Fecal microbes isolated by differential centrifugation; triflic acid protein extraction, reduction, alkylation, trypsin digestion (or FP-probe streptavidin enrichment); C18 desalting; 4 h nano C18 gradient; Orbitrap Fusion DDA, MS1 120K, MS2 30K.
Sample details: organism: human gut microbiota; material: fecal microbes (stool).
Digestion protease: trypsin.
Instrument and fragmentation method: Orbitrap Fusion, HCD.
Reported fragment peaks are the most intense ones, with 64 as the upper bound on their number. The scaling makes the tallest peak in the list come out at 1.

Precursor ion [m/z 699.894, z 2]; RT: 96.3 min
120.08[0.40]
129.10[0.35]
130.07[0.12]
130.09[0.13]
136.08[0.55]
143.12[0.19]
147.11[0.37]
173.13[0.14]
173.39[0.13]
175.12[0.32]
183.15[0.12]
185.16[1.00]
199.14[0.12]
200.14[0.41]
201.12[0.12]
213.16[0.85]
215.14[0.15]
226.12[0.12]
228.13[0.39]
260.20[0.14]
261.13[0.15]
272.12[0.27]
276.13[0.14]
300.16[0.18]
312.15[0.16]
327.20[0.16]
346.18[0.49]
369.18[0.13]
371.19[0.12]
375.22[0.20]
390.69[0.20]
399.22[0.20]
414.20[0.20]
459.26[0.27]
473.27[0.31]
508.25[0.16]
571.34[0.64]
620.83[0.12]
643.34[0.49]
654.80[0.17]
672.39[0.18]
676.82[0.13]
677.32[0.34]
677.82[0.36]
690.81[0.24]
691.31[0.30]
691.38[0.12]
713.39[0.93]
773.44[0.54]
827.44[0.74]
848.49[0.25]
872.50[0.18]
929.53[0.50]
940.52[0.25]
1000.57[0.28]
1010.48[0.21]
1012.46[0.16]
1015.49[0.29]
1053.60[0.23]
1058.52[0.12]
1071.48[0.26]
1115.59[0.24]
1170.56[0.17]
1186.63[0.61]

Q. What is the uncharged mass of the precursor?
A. With 1.00728 as the proton mass, (m/z − 1.00728) × 2 = 1397.773 Da.

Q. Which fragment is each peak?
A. 147.11 y1 +K, 260.20 y2 +L, 375.22 y3 +D, 571.34 y5 +PV, 672.39 y6 +T, 773.44 y7 +T, 872.50 y8 +V, 929.53 y9 +G, 1000.57 y10 +A, 1115.59 y11 +D, 1186.63 y12 +A, 213.16 b2 +VL, 399.22 b4 +AD, 129.10 y1-H2O, 130.09 y1-NH3, 185.16 a2, 691.38 precursor-NH3^2+, 228.13 AGV internal, 300.16 LAD internal, 312.15 PVD internal, 371.19 LADA internal

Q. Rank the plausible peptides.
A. VLADAGVTTPVDLK (firm)

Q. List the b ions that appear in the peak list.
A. b2 and b4.

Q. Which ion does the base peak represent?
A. The signal at m/z 185.16 corresponds to a2, namely the first 2 residues (VL), charge 1+, minus CO.

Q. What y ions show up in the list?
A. y1, y2, y3, y5, y6, y7, y8, y9, y10, y11 and y12.

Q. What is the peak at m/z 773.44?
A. That peak, m/z 773.44, is y7: the last 7 residues (TTPVDLK), charge 1+.